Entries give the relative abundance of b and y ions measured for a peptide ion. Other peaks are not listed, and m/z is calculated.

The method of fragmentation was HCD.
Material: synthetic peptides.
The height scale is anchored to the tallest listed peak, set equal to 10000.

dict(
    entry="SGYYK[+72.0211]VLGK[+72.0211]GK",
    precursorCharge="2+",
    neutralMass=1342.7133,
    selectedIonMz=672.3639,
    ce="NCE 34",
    data=[
    (145.061,313,"b2"),
    (147.113,1005,"y1"),
    (204.134,2947,"y2"),
    (308.124,4216,"b3"),
    (404.250,2377,"y3"),
    (437.274,343,"y7++"),
    (461.272,7896,"y4"),
    (471.187,648,"b4"),
    (518.805,605,"y8++"),
    (574.356,7417,"y5"),
    (671.304,1138,"b5"),
    (673.424,10000,"y6"),
    (770.372,393,"b6"),
    (873.540,5483,"y7"),
    (1036.604,3342,"y8"),
    (1199.667,205,"y9")
]
)

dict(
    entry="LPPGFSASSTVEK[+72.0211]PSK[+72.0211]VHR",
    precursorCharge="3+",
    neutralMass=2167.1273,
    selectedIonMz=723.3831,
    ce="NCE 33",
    data=[
    (175.119,1499,"y1"),
    (211.144,1207,"b2"),
    (312.178,927,"y2"),
    (365.218,118,"b4"),
    (398.227,1553,"y6++"),
    (411.246,533,"y3"),
    (498.285,914,"y7++"),
    (562.807,164,"y8++"),
    (611.362,213,"y4"),
    (687.351,2656,"b13++"),
    (698.394,687,"y5"),
    (749.897,177,"y12++"),
    (757.388,171,"b8"),
    (795.447,10000,"y6"),
    (828.931,212,"y14++"),
    (930.976,136,"y16++"),
    (945.468,327,"b10"),
    (979.503,2917,"y17++"),
    (995.563,1875,"y7"),
    (1028.029,342,"y18++"),
    (1124.606,2722,"y8"),
    (1173.579,488,"b12"),
    (1223.674,825,"y9"),
    (1324.722,590,"y10"),
    (1411.754,665,"y11"),
    (1498.786,671,"y12"),
    (1569.823,312,"y13")
]
)

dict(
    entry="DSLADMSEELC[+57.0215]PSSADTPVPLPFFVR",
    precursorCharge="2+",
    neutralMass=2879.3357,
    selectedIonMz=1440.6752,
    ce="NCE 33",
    data=[
    (175.119,10000,"y1"),
    (316.150,2913,"b3"),
    (387.187,2426,"b4"),
    (502.214,3040,"b5"),
    (665.377,6650,"y5"),
    (875.514,9443,"y7"),
    (978.372,2556,"b9"),
    (1071.635,3770,"y9"),
    (1172.683,5010,"y10"),
    (1629.864,8374,"y15")
]
)

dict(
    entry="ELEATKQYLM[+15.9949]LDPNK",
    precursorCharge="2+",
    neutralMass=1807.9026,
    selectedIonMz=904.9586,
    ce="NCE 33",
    data=[
    (147.113,773,"y1"),
    (243.134,688,"b2"),
    (473.235,7012,"y4"),
    (586.320,1946,"y5"),
    (633.332,243,"y10++"),
    (672.356,341,"b6"),
    (733.355,419,"y6"),
    (1009.502,230,"y8"),
    (1076.562,10000,"b9"),
    (1223.598,6245,"b10"),
    (1336.682,4839,"b11")
]
)

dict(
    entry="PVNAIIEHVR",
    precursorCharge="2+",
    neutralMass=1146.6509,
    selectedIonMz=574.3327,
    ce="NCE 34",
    data=[
    (175.119,1770,"y1"),
    (197.128,2390,"b2"),
    (274.187,312,"y2"),
    (311.171,2415,"b3"),
    (382.208,2349,"b4"),
    (383.732,155,"y6++"),
    (411.246,1392,"y3"),
    (419.251,160,"y7++"),
    (476.272,428,"y8++"),
    (495.293,362,"b5"),
    (525.806,278,"y9++"),
    (540.289,1666,"y4"),
    (608.377,51,"b6"),
    (653.373,4766,"y5"),
    (737.419,48,"b7"),
    (766.457,3220,"y6"),
    (837.494,2966,"y7"),
    (874.478,76,"b8"),
    (951.537,10000,"y8"),
    (973.547,55,"b9"),
    (1050.605,1963,"y9")
]
)

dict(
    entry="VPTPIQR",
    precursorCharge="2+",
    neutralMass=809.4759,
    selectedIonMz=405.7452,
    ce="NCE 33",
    data=[
    (175.119,1073,"y1"),
    (197.128,756,"b2"),
    (257.161,2421,"y4++"),
    (298.176,163,"b3"),
    (303.178,720,"y2"),
    (307.685,285,"y5++"),
    (356.211,518,"y6++"),
    (395.229,14,"b4"),
    (416.262,969,"y3"),
    (513.314,10000,"y4"),
    (614.362,2888,"y5"),
    (711.415,2139,"y6")
]
)

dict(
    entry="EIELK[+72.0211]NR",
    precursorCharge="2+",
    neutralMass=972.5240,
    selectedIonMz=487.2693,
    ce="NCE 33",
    data=[
    (175.119,2068,"y1"),
    (243.134,1196,"b2"),
    (289.162,3909,"y2"),
    (301.685,486,"y4++"),
    (372.177,279,"b3"),
    (489.278,6680,"y3"),
    (602.362,5654,"y4"),
    (731.405,10000,"y5"),
    (844.489,189,"y6")
]
)

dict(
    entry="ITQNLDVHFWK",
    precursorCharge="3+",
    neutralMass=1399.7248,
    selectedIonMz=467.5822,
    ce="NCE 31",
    data=[
    (147.113,10000,"y1"),
    (215.139,3479,"b2"),
    (309.163,2620,"y4++"),
    (333.192,5928,"y2"),
    (358.698,4375,"y5++"),
    (416.211,1414,"y6++"),
    (457.241,837,"b4"),
    (472.753,1527,"y7++"),
    (480.261,2434,"y3"),
    (529.775,450,"y8++"),
    (593.804,3882,"y9++"),
    (617.319,8193,"y4"),
    (644.328,1782,"y10++"),
    (685.352,457,"b6"),
    (716.388,2646,"y5"),
    (831.415,6606,"y6"),
    (944.499,1593,"y7"),
    (1058.542,4277,"y8")
]
)

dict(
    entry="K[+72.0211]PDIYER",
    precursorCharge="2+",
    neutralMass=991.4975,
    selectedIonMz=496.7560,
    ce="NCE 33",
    data=[
    (175.119,1774,"y1"),
    (298.176,717,"b2"),
    (304.162,280,"y2"),
    (345.179,230,"b5++"),
    (396.698,2333,"y6++"),
    (413.203,778,"b3"),
    (467.225,1477,"y3"),
    (526.287,186,"b4"),
    (580.309,3501,"y4"),
    (689.350,113,"b5"),
    (695.336,4116,"y5"),
    (792.389,10000,"y6"),
    (818.393,40,"b6")
]
)

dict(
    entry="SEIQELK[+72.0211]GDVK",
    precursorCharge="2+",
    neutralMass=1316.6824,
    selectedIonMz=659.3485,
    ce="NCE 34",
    data=[
    (147.113,2395,"y1"),
    (217.082,10000,"b2"),
    (246.181,3828,"y2"),
    (330.166,1442,"b3"),
    (361.208,515,"y3"),
    (366.219,362,"y6++"),
    (418.230,4351,"y4"),
    (458.225,324,"b4"),
    (494.769,198,"y8++"),
    (587.267,547,"b5"),
    (618.346,4058,"y5"),
    (731.430,4209,"y6"),
    (860.472,6826,"y7"),
    (988.531,5249,"y8"),
    (1101.615,3035,"y9")
]
)